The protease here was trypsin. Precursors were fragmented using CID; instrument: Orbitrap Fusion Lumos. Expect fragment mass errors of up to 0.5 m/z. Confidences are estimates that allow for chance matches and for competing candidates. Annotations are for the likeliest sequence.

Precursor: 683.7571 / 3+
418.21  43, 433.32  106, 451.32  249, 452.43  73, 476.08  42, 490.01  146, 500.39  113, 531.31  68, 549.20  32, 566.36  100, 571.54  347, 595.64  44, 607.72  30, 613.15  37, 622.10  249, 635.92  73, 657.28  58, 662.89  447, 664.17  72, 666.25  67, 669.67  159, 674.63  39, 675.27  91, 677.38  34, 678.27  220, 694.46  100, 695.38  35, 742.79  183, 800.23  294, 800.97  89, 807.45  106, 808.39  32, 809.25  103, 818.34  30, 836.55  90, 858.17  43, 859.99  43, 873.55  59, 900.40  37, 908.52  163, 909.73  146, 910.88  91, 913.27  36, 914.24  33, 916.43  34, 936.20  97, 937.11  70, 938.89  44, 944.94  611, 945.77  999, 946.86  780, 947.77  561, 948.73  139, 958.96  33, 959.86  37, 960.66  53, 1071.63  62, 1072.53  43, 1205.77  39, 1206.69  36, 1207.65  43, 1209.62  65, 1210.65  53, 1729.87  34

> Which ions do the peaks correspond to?
  451.32 y1 +K[TMTpro]
  566.36 y2 +D
  694.46 y3 +Q
  807.45 y4 +L
  908.52 y5 +T
  1071.63 y6 +Y
  809.25 y8²⁺ +K[TMTpro]L
  490.01 b3²⁺ +[TMTpro]-QK[TMTpro]L
  571.54 b4²⁺ +Y
  622.10 b5²⁺ +T
  742.79 b7²⁺ +LQ
  677.38 y3-NH3
  960.66 b3-H2O
  669.67 b6-H2O²⁺
  433.32 b1 or y1-H2O
  800.23 b8²⁺ or y8-H2O²⁺
  452.43 y1 isotope
  695.38 y3 isotope
  808.39 y4 isotope
  1072.53 y6 isotope

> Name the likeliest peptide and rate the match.
[TMTpro]-QK[TMTpro]LYTLQDK[TMTpro]
Probability: 99%
Other candidates: -

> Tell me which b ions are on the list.
b3, b4, b5 and b7.

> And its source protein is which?
Fatty acid synthase (FASN, P49327), residues 1064 to 1072.